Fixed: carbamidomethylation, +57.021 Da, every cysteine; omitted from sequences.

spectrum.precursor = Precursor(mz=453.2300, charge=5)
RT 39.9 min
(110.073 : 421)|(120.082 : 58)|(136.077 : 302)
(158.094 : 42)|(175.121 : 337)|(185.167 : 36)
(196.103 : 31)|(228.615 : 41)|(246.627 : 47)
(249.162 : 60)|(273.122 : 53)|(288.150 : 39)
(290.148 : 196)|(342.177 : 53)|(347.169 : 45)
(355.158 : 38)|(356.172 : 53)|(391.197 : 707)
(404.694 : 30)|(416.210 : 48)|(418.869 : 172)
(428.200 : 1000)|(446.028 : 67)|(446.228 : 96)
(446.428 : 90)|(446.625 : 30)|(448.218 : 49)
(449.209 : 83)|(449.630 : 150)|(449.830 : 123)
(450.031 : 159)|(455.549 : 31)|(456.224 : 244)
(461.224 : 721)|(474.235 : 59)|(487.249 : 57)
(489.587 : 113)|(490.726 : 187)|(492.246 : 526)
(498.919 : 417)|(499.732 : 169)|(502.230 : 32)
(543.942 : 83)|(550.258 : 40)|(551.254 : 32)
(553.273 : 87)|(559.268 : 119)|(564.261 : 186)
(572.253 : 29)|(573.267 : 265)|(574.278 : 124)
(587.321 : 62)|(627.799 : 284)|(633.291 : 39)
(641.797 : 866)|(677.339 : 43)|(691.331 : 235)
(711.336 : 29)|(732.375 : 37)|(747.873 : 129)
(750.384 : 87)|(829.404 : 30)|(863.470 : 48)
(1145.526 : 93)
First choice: RMQASHGETFHVLYLTTDR (99%)
Molecular formula: C98H152N30O30S
Theoretical neutral mass: 2261.1011 Da
Cleavages seen: 16 of 18
From protein: Semaphorin-7A (SEMA7A, O75326)
Organism: Homo sapiens
Observed mass: 2261.114 Da
Order taken from the database: R1-M2, G7-E8
Peak assignments: 110.073 = immonium H | 120.082 = immonium F | 136.077 = immonium Y | 158.094 = y(1)-NH3 | 175.121 = y(1) | 196.103 = y(3)^2+ | 246.627 = y(4)^2+ | 273.122 = y(2)-NH3 | 288.150 = b(2) | 290.148 = y(2) | 347.169 = b(6)-H2O^2+ | 356.172 = b(6)^2+ | 391.197 = y(3) | 416.210 = b(3) | 428.200 = b(11)^3+ | 449.209 = b(8)^2+ | 449.630 = precursor-H2O^5+ | 449.830 = precursor-NH3^5+ | 450.031 = precursor-NH3^5+ iso1 | 461.224 = b(12)^3+ | 474.235 = y(4)-H2O | 487.249 = b(4) | 490.726 = b(9)-H2O^2+ | 492.246 = y(4) | 498.919 = b(13)^3+ | 499.732 = b(9)^2+ | 553.273 = b(14)^3+ | 564.261 = b(10)-H2O^2+ | 573.267 = b(10)^2+ | 574.278 = b(5) | 587.321 = y(5)-H2O | 641.797 = b(11)^2+ | 691.331 = b(12)^2+ | 711.336 = b(6) | 747.873 = b(13)^2+ | 750.384 = y(6)-H2O | 829.404 = b(14)^2+ | 863.470 = y(7)-H2O | 1145.526 = b(10)

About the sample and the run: Taxon: Homo sapiens. MS/MS fragmentation: HCD.